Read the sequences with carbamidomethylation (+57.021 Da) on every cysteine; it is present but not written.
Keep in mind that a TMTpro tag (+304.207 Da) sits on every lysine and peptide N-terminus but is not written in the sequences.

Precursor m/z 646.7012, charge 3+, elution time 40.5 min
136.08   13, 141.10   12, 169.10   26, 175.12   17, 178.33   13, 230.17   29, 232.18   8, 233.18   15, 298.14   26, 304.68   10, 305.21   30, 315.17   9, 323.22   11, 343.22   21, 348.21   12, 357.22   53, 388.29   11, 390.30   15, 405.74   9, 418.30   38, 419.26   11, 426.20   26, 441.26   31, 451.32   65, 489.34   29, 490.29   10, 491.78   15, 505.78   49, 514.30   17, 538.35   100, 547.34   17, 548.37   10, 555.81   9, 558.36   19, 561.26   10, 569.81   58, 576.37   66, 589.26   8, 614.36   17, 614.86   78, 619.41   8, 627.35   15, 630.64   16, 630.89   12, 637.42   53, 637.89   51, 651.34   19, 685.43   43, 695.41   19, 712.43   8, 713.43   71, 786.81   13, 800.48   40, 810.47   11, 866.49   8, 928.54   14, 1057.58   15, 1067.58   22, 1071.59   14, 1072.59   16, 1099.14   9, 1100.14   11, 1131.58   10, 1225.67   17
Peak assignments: [(451.32, "y1 +K"), (538.35, "y2 +S"), (637.42, "y3 +V"), (800.48, "y4 +Y"), (928.54, "y5 +Q"), (1057.58, "y6 +E"), (1225.67, "y8 +PA"), (418.30, "b1 +I"), (489.34, "b2 +A"), (576.37, "b3 +S"), (713.43, "b4 +H"), (357.22, "b4²⁺"), (810.47, "b5 +P"), (405.74, "b5²⁺"), (441.26, "b6²⁺ +A"), (505.78, "b7²⁺ +E"), (569.81, "b8²⁺ +Q"), (651.34, "b9²⁺ +Y"), (619.41, "y3-H2O"), (555.81, "y7-H2O²⁺"), (558.36, "b3-H2O"), (695.41, "b4-H2O"), (348.21, "b4-H2O²⁺"), (390.30, "a1"), (548.37, "a3"), (685.43, "a4"), (141.10, "internal PA-CO"), (169.10, "internal PA"), (298.14, "internal PAE"), (426.20, "internal PAEQ"), (589.26, "internal PAEQY"), (136.08, "immonium Y"), (305.21, "tag ion")]
Candidates, best first:
  IASHPAEQYVSK (firm, 99%)
Modified residues: only the fixed ones
Theoretical neutral mass: 1937.0868 Da
Precursor mass error: -2.6 ppm
Matched intensity: 66%
Species: Homo sapiens
Precursor neutral mass: 1937.082 Da

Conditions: Sampled organism(s): Homo sapiens. Experimental condition: strain: SK-N-BE(2)C; material: cells; medium: DMEM with 10% fetal bovine serum; mixed conditions: Regorafenib vs DMSO vehicle, DHODH shRNA knockdown vs LacZ control; fraction: fraction 7. Protease used: trypsin. How were the spectra acquired? On Orbitrap Fusion Lumos, using HCD.